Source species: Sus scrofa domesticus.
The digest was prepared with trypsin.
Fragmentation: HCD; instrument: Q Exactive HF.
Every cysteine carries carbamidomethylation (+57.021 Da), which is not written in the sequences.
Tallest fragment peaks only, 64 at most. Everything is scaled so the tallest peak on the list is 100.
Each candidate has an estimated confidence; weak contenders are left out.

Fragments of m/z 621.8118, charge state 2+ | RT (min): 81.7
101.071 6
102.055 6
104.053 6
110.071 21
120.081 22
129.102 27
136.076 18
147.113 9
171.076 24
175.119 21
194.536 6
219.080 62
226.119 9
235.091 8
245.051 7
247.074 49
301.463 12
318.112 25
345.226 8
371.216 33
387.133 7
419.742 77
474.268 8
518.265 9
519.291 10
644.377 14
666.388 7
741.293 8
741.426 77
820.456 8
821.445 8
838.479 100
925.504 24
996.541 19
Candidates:
#1 DMASPPGIEVAR (confidence 99%)
Calculated mass: 1241.6074 Da
Share of listed intensity explained: 72%
Bond coverage: 8 of 11
Observed mass: 1241.609 Da
Explained peaks:
101.071 6 unknown
102.055 6 imm(E)
104.053 6 imm(M)
110.071 21 unknown
120.081 22 unknown
129.102 27 unknown
136.076 18 unknown
147.113 9 unknown
171.076 24 unknown
175.119 21 y(1)
194.536 6 unknown
219.080 62 a(2)
226.119 9 unknown
235.091 8 unknown
245.051 7 unknown
247.074 49 b(2)
301.463 12 unknown
318.112 25 b(3)
345.226 8 y(3)
371.216 33 y(7)^2
387.133 7 b(4)-H2O
419.742 77 y(8)^2
474.268 8 y(4)
518.265 9 unknown
519.291 10 unknown
644.377 14 y(6)
666.388 7 unknown
741.293 8 unknown
741.426 77 y(7)
820.456 8 unknown
821.445 8 y(8)-NH3
838.479 100 y(8)
925.504 24 y(9)
996.541 19 y(10)